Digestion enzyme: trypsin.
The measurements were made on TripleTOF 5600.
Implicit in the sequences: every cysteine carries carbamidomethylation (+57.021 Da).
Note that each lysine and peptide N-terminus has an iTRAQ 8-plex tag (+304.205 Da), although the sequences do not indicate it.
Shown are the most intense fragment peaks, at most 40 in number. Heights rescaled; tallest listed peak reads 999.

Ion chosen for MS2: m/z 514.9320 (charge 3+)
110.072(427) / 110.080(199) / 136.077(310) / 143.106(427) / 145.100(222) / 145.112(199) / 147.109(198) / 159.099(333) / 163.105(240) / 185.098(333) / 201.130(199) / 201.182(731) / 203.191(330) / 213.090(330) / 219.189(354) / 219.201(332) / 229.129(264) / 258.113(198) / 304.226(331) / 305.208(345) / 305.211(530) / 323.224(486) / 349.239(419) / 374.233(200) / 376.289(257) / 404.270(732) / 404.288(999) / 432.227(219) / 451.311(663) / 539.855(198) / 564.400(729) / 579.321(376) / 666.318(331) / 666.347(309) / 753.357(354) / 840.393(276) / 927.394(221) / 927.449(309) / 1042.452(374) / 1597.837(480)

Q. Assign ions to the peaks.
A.
| m/z | ion |
|---|---|
| 432.227 | y3 |
| 666.347 | y5 |
| 753.357 | y6 |
| 840.393 | y7 |
| 927.449 | y8 |
| 1042.452 | y9 |
| 404.288 | b1 |
| 229.129 | y2-NH3 |
| 376.289 | a1 |
| 305.211 | whole tag |

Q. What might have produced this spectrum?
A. VPDSSSSFWAR
Reliability: 99%